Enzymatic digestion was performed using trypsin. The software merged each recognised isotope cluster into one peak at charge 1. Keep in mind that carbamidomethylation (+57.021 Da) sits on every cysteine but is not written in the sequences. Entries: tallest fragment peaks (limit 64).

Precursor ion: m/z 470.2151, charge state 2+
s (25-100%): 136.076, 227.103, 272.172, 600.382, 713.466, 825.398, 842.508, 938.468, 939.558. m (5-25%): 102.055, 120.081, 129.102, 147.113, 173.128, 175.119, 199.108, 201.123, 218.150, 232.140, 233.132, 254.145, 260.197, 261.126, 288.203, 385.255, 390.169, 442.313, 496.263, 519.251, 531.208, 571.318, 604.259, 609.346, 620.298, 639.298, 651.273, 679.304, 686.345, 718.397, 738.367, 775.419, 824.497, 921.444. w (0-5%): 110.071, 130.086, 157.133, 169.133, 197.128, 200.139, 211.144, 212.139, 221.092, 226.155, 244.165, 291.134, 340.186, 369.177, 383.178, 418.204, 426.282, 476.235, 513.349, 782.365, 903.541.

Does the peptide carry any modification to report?
Yes, it is modified: oxidation on M1.

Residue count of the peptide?
7 residues.

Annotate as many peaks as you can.
102.055	Imm-E
136.076	Imm-Y
175.119	y1
197.128	b2-CH4SO
233.132	a2
261.126	b2
272.172	y2
390.169	b3
604.259	b5-CH4SO
679.304	y5

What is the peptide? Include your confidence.
M[Oxidation]LEYDPR (prob. 0.95)

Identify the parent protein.
Cyclin-dependent kinase E-1 (LOC104244138, A0A1U7YEU8, Nicotiana sylvestris), residues 313 to 319 (other genes whose proteins hold it: 2).

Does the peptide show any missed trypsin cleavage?
None.